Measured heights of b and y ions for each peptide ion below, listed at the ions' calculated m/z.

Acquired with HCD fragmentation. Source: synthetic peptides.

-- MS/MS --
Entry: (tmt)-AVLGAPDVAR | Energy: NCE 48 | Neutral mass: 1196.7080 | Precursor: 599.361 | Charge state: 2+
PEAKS
175.119 → 100 <y1>
246.156 → 14 <y2>
301.207 → 79 <b1>
345.224 → 76 <y3>
400.276 → 55 <b2>
460.251 → 2 <y4>
513.360 → 23 <b3>
557.304 → 9 <y5>
570.381 → 57 <b4>
628.341 → 3 <y6>
641.418 → 29 <b5>
685.363 → 11 <y7>
798.447 → 9 <y8>
853.498 → 17 <b7>
897.515 → 5 <y9>

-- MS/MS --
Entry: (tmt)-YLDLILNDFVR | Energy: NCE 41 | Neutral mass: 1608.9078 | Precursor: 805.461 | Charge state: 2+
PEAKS
175.119 → 63 <y1>
274.187 → 9 <y2>
393.234 → 45 <b1>
421.256 → 82 <y3>
506.318 → 15 <b2>
536.283 → 7 <y4>
621.345 → 100 <b3>
650.326 → 5 <y5>
734.429 → 70 <b4>
763.410 → 8 <y6>
847.513 → 43 <b5>
876.494 → 9 <y7>
960.597 → 10 <b6>
989.578 → 50 <y8>
1074.640 → 3 <b7>
1104.605 → 13 <y9>
1189.667 → 14 <b8>
1217.689 → 13 <y10>

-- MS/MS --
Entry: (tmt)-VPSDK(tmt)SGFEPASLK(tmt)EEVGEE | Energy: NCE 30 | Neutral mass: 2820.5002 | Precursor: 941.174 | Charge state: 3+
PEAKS
148.060 → 3 <y1>
329.239 → 100 <b1>
493.308 → 6 <b5++>
513.323 → 3 <b3>
536.824 → 5 <b6++>
565.335 → 2 <b7++>
628.350 → 57 <b4>
638.869 → 11 <b8++>
703.390 → 53 <b9++>
708.875 → 4 <y11++>
751.916 → 3 <b10++>
787.435 → 11 <b11++>
830.951 → 3 <b12++>
887.493 → 3 <b13++>
1048.536 → 7 <y7>
1097.586 → 58 <y16++>
1155.099 → 6 <y17++>
1161.620 → 4 <y8>
1198.615 → 3 <y18++>
1247.142 → 49 <y19++>
1248.652 → 5 <y9>
1416.742 → 15 <y11>

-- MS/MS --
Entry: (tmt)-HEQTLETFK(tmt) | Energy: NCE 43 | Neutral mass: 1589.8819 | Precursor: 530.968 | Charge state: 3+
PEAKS
184.118 → 6 <b1++>
248.639 → 15 <b2++>
262.176 → 4 <y2++>
312.669 → 75 <b3++>
363.193 → 25 <b4++>
367.229 → 83 <b1>
376.276 → 100 <y1>
496.272 → 76 <b2>
523.344 → 60 <y2>
624.330 → 20 <b3>
624.392 → 33 <y3>
725.378 → 26 <b4>
753.434 → 30 <y4>
838.462 → 3 <b5>
866.518 → 5 <y5>

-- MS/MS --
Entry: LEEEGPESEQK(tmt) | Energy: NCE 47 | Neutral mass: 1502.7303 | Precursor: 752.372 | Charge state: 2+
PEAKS
243.134 → 80 <b2>
372.177 → 9 <b3>
376.276 → 100 <y1>
473.756 → 2 <y6++>
504.334 → 75 <y2>
633.377 → 34 <y3>
720.409 → 56 <y4>
849.452 → 16 <y5>
946.504 → 11 <y6>
1003.526 → 9 <y7>
1132.568 → 2 <y8>

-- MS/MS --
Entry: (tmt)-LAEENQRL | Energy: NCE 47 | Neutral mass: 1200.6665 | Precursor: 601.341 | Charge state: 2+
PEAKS
132.102 → 9 <y1>
288.203 → 15 <y2>
343.254 → 84 <b1>
414.291 → 87 <b2>
416.262 → 13 <y3>
530.305 → 27 <y4>
535.793 → 4 <b7++>
543.334 → 100 <b3>
659.347 → 19 <y5>
672.377 → 56 <b4>
786.419 → 25 <b5>
788.390 → 6 <y6>
859.427 → 27 <y7>

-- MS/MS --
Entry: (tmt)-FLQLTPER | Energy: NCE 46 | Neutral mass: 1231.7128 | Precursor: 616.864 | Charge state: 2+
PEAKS
175.119 → 100 <y1>
304.162 → 3 <y2>
377.239 → 87 <b1>
401.214 → 29 <y3>
490.323 → 71 <b2>
502.262 → 7 <y4>
615.346 → 6 <y5>
618.381 → 91 <b3>
731.465 → 16 <b4>
743.405 → 5 <y6>
832.513 → 3 <b5>
856.489 → 6 <y7>

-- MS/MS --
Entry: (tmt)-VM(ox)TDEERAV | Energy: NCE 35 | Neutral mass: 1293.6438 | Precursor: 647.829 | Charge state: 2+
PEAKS
118.086 → 14 <y1>
189.123 → 14 <y2>
329.239 → 64 <b1>
345.224 → 45 <y3>
474.267 → 100 <y4>
476.274 → 18 <b2>
553.771 → 18 <b7++>
577.322 → 9 <b3>
589.290 → 14 <b8++>
603.310 → 91 <y5>
692.349 → 36 <b4>
718.337 → 27 <y6>
819.384 → 14 <y7>
821.391 → 36 <b5>
950.434 → 9 <b6>
966.420 → 9 <y8>